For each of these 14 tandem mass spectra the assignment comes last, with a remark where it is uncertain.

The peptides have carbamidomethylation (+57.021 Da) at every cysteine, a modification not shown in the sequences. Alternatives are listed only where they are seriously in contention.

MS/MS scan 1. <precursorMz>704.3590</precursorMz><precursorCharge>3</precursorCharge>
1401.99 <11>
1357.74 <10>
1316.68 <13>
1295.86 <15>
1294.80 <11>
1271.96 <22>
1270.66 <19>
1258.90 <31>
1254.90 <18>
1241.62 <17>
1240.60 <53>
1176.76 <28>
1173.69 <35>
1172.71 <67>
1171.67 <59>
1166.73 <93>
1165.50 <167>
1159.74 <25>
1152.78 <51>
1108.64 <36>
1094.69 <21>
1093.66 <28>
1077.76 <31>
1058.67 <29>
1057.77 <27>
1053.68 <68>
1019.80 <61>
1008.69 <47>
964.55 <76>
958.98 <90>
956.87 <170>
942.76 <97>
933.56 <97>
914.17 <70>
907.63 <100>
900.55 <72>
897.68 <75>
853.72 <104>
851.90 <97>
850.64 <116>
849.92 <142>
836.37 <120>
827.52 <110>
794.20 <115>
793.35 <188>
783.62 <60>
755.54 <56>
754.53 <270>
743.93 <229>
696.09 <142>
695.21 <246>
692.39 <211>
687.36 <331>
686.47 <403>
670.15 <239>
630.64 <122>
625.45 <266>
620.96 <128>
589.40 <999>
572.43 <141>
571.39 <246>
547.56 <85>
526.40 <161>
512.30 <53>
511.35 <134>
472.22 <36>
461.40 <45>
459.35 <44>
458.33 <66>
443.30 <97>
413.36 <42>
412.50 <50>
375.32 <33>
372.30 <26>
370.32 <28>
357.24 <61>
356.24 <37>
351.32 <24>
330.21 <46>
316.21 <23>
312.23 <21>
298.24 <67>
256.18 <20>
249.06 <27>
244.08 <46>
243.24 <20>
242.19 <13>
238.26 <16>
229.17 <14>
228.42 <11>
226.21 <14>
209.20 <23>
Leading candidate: RSITDIICENCKYLPTK - 50%
Fragment annotation: b6 (686.47), y13++ or b13++ (827.52), b3 (357.24), b2 (244.08), y6++ (375.32)

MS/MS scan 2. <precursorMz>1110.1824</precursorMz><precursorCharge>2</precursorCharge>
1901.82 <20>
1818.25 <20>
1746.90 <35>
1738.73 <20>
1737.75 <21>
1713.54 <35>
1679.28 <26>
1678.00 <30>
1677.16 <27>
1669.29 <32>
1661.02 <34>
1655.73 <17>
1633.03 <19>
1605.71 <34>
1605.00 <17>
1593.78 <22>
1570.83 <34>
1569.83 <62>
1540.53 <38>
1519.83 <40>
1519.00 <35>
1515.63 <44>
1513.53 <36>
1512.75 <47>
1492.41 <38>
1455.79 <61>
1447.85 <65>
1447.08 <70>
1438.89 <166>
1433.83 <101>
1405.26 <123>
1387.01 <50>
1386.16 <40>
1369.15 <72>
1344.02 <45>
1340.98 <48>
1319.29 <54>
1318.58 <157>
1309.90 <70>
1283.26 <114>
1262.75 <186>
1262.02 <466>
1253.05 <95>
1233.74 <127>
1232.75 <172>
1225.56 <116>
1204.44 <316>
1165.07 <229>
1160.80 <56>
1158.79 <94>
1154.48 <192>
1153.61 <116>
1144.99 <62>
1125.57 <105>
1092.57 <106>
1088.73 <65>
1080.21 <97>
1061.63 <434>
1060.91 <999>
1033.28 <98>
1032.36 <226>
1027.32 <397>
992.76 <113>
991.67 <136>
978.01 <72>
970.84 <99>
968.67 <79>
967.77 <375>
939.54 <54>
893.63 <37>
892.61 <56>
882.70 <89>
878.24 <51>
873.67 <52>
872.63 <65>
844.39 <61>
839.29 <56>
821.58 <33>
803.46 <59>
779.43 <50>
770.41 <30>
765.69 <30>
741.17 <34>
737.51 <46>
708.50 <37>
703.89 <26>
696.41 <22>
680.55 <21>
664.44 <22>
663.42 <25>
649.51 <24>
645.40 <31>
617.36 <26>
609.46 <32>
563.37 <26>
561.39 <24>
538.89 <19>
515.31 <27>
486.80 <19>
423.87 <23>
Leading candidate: none found

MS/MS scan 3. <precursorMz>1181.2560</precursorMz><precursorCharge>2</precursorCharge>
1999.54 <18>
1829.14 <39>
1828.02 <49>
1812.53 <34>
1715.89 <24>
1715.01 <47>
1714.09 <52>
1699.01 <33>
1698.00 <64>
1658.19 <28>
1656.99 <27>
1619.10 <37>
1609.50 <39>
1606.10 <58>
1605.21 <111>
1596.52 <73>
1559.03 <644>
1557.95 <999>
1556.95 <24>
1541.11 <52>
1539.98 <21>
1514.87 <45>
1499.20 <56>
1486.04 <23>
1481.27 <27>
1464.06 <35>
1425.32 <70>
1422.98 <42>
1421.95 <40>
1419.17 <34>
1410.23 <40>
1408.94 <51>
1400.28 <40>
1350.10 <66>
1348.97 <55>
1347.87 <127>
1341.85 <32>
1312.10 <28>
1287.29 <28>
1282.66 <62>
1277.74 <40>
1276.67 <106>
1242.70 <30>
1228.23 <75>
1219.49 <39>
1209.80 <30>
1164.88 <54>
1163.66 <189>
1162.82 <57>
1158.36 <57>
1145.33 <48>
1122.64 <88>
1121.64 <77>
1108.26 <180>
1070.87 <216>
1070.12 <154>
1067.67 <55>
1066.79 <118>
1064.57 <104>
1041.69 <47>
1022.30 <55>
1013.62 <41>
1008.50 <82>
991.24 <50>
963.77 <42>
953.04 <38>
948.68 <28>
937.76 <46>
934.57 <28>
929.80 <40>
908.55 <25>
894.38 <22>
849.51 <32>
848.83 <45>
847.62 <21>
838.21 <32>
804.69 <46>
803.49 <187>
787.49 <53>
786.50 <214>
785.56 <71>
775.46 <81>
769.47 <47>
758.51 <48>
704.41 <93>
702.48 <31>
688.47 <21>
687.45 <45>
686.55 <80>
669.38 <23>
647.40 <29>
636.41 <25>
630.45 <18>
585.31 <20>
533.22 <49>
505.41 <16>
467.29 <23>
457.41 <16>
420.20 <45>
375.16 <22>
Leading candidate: none found

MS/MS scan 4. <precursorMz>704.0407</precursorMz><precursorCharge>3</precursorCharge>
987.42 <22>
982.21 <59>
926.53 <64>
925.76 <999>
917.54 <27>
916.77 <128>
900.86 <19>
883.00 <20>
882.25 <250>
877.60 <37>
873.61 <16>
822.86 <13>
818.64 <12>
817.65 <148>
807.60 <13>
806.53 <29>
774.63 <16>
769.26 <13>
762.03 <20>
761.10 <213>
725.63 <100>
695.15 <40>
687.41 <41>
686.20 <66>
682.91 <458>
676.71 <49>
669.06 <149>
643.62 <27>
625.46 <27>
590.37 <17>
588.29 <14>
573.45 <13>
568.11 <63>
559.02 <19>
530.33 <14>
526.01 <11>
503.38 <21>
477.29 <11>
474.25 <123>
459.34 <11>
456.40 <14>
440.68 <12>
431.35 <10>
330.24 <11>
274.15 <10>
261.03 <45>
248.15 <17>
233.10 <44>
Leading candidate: M[Oxidation]LSEIAISDEKAFAQLVTK - 99%
Error: -1.2 ppm
Bond coverage: 12 of 18
Fragment annotation: y17++ (925.76), y16++ (882.25), y14++ (761.10), y12++ (669.06), y15++ (817.65), y17-H2O++ (916.77), y13++ (725.63), y10++ (568.11), y18++ (982.21), b2 (261.03), a2 (233.10), y8 (877.60), y7 (806.53), y11++ (625.46), y9++ (503.38), y7 13C (807.60)

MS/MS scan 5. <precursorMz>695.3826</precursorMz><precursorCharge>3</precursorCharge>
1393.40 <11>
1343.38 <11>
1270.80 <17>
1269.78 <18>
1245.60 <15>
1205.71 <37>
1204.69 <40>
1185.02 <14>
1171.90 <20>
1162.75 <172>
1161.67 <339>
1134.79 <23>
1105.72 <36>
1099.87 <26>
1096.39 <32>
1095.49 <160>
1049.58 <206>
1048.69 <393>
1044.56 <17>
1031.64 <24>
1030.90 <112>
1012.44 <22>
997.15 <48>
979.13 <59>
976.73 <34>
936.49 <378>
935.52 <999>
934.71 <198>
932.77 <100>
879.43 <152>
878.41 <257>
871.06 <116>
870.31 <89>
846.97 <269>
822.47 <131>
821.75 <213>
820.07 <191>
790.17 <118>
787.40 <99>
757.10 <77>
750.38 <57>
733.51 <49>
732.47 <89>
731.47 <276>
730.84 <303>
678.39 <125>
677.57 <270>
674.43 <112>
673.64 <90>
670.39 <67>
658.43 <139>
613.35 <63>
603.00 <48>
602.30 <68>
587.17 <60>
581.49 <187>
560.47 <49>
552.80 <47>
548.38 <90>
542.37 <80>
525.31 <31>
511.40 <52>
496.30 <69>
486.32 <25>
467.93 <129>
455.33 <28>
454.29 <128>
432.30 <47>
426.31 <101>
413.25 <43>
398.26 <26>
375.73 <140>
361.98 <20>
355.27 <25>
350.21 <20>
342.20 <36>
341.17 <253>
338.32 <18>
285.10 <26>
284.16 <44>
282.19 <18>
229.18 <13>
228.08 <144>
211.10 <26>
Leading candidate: EVNFKVVECKNILINHK - 85%
Error: +0.5 ppm
Bond coverage: 8 of 16
Fragment annotation: b12++ (730.84), y14+++ (581.49), b11++ (674.43), y7++ (426.31), b13++ (787.40), y4 (511.40), y2 (284.16), b9 (1105.72), y3 (398.26), b2-H2O (211.10)

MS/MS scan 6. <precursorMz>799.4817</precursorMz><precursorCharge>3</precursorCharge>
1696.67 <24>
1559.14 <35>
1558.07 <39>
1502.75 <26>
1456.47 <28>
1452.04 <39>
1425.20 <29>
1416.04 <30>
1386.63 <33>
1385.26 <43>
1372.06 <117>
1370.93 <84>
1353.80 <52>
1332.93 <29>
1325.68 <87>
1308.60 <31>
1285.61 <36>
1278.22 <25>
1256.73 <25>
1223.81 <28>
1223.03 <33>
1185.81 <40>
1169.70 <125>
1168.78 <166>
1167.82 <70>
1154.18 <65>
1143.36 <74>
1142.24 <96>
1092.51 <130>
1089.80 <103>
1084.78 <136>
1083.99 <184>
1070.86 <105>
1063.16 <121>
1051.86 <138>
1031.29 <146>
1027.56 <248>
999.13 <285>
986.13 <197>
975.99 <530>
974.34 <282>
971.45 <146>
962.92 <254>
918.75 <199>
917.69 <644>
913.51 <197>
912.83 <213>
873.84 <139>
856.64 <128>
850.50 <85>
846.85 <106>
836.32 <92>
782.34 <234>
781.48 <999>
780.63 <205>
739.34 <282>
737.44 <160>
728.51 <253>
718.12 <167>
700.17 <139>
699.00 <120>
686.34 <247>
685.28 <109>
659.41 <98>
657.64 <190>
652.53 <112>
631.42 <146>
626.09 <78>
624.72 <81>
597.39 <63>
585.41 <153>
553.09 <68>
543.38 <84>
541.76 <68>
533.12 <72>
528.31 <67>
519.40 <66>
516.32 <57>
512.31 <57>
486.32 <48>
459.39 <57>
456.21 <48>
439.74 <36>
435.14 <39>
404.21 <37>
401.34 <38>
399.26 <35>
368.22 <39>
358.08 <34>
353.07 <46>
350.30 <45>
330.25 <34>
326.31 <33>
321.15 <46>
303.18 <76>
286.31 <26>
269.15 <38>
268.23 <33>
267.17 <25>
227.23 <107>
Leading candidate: unidentified

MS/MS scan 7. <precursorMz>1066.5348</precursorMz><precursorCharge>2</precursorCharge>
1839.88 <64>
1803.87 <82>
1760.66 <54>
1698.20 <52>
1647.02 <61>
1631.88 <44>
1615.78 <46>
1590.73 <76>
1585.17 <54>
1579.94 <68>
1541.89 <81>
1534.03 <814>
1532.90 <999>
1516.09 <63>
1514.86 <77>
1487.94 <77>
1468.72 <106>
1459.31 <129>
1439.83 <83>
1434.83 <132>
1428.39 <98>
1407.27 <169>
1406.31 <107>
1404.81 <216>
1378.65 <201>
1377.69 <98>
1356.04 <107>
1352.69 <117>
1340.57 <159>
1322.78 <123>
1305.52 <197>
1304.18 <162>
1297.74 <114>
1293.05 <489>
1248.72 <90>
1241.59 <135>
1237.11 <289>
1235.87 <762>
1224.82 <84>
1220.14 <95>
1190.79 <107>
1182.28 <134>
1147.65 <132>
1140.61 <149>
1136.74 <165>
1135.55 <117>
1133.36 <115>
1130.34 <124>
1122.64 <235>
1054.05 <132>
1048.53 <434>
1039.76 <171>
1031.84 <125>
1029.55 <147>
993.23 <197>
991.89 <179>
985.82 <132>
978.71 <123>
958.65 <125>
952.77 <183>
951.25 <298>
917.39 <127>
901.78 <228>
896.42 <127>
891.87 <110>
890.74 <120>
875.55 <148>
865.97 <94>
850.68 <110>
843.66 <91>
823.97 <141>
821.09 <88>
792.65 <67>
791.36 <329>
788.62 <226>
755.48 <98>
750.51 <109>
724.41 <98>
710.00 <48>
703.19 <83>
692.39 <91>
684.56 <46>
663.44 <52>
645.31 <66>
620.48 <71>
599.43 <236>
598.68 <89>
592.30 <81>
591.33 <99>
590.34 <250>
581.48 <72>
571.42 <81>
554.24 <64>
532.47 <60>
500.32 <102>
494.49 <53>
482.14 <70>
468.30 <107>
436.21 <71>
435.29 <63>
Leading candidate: unidentified

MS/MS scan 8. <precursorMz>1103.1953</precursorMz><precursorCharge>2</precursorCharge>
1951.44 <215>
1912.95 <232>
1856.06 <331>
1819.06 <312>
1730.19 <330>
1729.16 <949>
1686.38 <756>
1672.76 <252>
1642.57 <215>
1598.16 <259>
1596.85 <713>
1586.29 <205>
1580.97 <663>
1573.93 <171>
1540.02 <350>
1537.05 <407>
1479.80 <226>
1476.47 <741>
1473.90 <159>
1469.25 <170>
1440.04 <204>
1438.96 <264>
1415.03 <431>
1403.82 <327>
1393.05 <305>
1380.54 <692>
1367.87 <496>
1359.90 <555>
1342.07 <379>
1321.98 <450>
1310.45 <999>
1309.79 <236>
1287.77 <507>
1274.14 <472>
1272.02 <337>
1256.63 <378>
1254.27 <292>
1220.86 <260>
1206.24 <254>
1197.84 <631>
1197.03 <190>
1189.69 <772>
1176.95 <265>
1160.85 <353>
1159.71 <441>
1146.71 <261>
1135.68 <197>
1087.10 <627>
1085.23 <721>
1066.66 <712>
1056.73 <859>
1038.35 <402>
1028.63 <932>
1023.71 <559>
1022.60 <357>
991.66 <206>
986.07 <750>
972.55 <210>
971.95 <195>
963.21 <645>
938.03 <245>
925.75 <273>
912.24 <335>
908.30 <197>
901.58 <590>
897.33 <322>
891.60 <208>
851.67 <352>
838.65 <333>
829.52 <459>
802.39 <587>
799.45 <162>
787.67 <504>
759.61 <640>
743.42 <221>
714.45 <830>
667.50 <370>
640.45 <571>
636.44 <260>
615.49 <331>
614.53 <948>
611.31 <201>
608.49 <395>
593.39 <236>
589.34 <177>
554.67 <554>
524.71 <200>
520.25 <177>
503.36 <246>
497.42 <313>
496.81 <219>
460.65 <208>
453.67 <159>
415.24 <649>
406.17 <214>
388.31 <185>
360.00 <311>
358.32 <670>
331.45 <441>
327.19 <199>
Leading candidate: unassigned

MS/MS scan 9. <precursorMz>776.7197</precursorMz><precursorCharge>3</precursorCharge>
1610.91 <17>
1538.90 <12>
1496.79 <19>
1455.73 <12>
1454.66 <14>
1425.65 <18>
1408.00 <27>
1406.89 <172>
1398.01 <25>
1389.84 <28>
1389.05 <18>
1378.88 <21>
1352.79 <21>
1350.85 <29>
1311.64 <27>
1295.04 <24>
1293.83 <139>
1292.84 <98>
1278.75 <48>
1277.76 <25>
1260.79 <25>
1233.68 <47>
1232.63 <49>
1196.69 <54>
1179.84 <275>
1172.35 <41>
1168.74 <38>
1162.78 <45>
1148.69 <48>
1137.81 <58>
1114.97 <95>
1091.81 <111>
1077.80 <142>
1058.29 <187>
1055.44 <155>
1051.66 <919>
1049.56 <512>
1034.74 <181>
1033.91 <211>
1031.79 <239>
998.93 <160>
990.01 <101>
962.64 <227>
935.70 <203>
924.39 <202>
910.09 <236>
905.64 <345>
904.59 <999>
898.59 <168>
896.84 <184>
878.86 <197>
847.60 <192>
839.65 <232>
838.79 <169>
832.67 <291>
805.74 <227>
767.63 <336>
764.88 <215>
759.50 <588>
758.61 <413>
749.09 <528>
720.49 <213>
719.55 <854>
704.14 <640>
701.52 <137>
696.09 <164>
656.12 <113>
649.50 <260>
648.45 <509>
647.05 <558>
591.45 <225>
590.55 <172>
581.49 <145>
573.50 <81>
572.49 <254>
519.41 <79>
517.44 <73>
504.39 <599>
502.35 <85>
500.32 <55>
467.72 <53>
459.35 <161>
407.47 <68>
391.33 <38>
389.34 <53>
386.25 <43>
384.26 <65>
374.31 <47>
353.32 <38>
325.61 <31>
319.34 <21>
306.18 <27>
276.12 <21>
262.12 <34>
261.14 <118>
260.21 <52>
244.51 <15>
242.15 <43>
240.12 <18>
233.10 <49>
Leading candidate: FNAEAFEQMKNDAIFINIGR - 95%
Error: +0.2 ppm
Bond coverage: 11 of 19
Fragment annotation: y6 (719.55), b11-H2O++ (647.05), b13++ (749.09), y7 (832.67), y5 (572.49), b14++ (805.74), y6 13C (720.49), b16++ (935.70), b15++ (878.86), y15++ (898.59), y4 (459.35), y17++ (998.93), b19++ (1077.80), y6-H2O (701.52), b11++ (656.12), y5 13C (573.50), b10 (1196.69), y11 (1260.79), b13 (1496.79), b12 (1425.65)

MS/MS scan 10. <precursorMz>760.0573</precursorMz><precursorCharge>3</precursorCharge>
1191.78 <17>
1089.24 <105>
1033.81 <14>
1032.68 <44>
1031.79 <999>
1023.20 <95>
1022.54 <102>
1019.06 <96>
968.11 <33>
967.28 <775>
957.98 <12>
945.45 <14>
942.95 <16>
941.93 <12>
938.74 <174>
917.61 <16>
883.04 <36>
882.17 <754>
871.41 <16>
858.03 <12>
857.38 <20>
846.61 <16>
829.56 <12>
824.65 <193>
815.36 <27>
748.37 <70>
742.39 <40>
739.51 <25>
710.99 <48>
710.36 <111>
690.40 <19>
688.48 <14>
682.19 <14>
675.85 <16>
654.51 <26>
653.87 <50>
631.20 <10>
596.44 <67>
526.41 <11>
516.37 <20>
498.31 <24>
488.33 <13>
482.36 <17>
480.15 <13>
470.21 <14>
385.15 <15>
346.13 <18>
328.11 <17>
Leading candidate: QIQRHVWQDDLDIVEDLR - 85%
Error: -0.1 ppm
Bond coverage: 6 of 17
Fragment annotation: b13++ (824.65), b15++ (938.74), b11++ (710.36), y16++ (1019.06), b9++ (596.44), b10++ (653.87), b13-H2O++ (815.36), a4 (498.31)

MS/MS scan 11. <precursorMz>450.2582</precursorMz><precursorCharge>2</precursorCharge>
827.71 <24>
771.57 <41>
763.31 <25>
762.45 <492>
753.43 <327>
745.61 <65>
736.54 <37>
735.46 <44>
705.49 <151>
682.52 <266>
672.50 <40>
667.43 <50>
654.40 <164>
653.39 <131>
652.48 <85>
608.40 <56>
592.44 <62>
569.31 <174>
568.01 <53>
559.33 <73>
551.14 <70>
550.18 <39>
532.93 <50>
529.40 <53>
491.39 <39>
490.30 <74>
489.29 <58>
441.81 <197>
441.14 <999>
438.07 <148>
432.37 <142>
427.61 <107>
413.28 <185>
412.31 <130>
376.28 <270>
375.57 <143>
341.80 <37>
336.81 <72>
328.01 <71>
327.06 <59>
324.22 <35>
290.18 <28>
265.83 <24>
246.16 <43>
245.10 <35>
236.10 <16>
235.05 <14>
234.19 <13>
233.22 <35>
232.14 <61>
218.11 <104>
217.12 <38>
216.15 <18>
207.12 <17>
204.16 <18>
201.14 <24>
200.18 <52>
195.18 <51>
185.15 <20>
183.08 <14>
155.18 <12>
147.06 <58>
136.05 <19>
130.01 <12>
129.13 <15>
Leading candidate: HGLNFLAK - 90%
Error: -0.7 ppm
Bond coverage: 6 of 7
Fragment annotation: precursor-H2O++ (441.14), y7 (762.45), b7 (753.43), b6 (682.52), b5 (569.31), a6 (654.40), y6 (705.49), y2 (218.11), y5 (592.44), y1 (147.06), y2-H2O (200.18), b2 (195.18), b7-H2O (735.46), b3-H2O (290.18), y7 13C (763.31), y1-H2O (129.13)

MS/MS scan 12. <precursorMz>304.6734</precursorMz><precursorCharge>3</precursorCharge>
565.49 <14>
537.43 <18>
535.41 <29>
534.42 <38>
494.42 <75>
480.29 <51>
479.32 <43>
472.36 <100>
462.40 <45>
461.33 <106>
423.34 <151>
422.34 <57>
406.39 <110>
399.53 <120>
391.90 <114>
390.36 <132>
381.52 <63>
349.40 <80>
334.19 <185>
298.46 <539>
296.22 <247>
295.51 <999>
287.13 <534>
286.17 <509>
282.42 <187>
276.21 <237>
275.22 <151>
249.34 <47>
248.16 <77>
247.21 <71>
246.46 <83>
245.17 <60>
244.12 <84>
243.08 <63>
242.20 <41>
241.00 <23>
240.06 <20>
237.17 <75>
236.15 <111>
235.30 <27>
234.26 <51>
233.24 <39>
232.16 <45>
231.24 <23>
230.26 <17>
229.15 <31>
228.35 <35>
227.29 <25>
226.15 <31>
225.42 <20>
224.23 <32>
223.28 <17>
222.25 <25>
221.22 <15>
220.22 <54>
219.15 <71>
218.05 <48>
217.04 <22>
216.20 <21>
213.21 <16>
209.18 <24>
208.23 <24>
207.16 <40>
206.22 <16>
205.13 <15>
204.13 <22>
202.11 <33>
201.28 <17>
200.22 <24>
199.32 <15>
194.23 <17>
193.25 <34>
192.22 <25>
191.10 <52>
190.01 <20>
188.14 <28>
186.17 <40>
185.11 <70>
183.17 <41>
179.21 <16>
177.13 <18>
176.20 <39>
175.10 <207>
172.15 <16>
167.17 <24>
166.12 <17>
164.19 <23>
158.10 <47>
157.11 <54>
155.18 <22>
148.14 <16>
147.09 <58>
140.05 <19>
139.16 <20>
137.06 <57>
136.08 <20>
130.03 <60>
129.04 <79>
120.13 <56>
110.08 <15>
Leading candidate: no confident match

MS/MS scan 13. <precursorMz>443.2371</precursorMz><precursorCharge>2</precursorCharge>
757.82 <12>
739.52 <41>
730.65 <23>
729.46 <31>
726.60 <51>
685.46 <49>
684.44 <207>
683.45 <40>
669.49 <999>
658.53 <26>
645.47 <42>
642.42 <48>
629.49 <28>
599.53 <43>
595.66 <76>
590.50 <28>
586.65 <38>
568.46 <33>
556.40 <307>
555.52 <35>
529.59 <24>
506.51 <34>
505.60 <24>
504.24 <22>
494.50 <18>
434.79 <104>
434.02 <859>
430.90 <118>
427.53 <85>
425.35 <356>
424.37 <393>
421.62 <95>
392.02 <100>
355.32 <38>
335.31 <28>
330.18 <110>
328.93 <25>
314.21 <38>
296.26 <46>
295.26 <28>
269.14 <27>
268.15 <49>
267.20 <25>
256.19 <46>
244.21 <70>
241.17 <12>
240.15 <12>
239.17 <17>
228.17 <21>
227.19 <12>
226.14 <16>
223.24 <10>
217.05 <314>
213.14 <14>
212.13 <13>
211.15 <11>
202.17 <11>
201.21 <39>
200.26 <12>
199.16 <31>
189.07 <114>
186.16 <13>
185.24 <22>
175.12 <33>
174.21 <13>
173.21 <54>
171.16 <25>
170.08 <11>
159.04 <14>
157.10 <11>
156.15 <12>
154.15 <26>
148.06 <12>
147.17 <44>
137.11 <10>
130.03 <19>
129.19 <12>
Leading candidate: SELNPTPK - 25%
Fragment annotation: y6 (669.49), precursor-H2O++ (434.02), b2 (217.05), y5 (556.40), a2 (189.07), b3 (330.18), y2 (244.21), b6 (642.42), y1 (147.17), b7 (739.52), b2-H2O (199.16)

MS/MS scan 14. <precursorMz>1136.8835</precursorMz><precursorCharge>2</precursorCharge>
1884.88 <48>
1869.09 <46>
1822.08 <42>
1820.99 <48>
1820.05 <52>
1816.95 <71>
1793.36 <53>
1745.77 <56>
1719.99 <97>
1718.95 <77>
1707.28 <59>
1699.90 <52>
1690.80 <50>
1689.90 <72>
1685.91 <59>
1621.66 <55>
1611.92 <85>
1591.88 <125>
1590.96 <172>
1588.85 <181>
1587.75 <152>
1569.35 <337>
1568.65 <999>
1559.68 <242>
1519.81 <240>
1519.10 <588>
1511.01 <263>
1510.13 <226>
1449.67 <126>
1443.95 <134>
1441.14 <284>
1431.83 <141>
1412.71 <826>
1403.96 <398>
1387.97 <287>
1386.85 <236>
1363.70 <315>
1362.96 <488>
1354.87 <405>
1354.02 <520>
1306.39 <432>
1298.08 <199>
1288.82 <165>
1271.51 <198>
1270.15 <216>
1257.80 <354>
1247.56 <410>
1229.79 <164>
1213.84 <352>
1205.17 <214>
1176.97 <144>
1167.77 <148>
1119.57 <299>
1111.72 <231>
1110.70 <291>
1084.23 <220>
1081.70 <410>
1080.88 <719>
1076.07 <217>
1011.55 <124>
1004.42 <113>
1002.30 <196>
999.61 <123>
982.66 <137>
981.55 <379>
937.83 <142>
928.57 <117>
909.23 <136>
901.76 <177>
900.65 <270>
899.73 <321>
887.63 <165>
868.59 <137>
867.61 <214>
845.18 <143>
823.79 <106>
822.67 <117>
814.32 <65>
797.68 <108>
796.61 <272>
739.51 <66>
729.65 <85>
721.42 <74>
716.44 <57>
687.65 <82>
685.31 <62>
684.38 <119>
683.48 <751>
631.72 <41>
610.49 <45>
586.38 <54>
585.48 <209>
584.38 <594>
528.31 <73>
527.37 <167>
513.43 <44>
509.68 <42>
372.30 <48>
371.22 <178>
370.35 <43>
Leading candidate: not identified

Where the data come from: The material is from Staphylococcus aureus subsp. aureus str. Newman. Proteolysis was carried out with trypsin. The fragment scans are low resolution (about ±0.5 m/z).